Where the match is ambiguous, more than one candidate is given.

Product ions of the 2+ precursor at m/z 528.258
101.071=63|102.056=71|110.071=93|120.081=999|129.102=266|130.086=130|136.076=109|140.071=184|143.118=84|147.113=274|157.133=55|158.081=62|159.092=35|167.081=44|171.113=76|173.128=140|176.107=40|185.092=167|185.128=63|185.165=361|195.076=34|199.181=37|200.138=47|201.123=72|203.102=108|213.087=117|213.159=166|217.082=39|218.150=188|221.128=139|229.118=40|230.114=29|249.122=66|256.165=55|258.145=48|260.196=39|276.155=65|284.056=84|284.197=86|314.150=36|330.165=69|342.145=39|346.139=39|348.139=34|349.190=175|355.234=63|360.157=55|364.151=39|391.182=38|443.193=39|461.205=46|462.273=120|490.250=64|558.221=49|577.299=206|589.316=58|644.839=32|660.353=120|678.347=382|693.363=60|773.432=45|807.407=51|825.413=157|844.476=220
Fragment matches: 147.113 y1+ +K, 218.150 y2+ +A, 349.190 y3+ +M, 462.273 y4+ +I, 577.299 y5+ +D, 678.347 y6+ +T, 825.413 y7+ +F, 129.102 y1-H2O+, 130.086 y1-NH3+, 200.138 y2-H2O+, 201.123 y2-NH3+, 807.407 y7-H2O+, 213.087 b2-H2O+, 360.157 b3-H2O+, 461.205 b4-H2O+, 102.056 a1+, 203.102 a2+, 217.082 TD internal, 221.128 TF-CO internal, 229.118 DI internal, 249.122 TF internal, 330.165 TDI internal, 346.139 FTD-H2O internal, 364.151 FTD internal, 120.081 Imm-F
Candidate sequences:
1. ETFTDIMAK (confident)
Backbone bonds with an ion: 7 of 8; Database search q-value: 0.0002; From protein: Peripherin-2 (prph2a, Q66HW7); Location: 314-322; Organism: Danio rerio; Order not fixed by the main ion series: E1-T2

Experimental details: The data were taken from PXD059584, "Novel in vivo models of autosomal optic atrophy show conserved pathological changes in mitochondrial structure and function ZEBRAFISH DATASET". This one is from Danio rerio. Sample details: material: larval heads. Proteins were subjected to digestion with trypsin. The mass spectrometer used for acquisition was Q Exactive. Peaks come from MaxQuant's processed lists, in which most multiply charged fragments are given as 1+.